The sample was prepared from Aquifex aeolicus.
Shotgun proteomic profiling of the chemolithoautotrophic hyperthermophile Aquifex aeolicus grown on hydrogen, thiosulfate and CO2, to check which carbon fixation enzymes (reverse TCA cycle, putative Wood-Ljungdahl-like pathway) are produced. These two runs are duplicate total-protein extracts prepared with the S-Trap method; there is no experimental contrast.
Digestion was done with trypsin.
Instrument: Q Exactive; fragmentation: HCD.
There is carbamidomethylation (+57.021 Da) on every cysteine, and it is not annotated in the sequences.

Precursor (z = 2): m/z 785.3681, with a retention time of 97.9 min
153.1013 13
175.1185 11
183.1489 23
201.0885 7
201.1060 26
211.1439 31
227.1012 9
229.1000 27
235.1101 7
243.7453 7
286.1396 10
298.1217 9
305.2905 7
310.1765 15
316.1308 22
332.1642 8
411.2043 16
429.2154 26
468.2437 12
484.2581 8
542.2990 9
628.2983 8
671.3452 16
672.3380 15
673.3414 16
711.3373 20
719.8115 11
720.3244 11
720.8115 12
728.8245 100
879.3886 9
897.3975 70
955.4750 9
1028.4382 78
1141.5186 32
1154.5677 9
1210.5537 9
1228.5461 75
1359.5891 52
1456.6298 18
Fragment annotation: 183.1489 a2 | 201.1060 internal PM-CO | 211.1439 b2 | 229.1000 internal PM | 298.1217 internal PMS-H2O | 310.1765 y2 | 316.1308 internal PMS | 332.1642 internal MSL | 411.2043 b4-H2O | 429.2154 b4 | 468.2437 y4 | 542.2990 b5 | 673.3414 b6 | 711.3373 y6 | 719.8115 y13-H2O++ | 728.8245 y13++ | 879.3886 y8-H2O | 897.3975 y8 | 1028.4382 y9 | 1141.5186 y10 | 1210.5537 y11-H2O | 1228.5461 y11 | 1359.5891 y12 | 1456.6298 y13
Best hit: IPMSLMGENEGTYK
Estimated probability: 0.99
Lower-ranked matches: none found
Chemical formula: C67H108N16O23S2
Monoisotopic mass: 1568.7215 Da
Precursor mass error: +0.1 ppm
Intensity explained: 82%
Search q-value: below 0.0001
Organism: Aquifex aeolicus
Residues whose order the peaks leave open: G7-E8, N9-E10, G11-T12, Y13-K14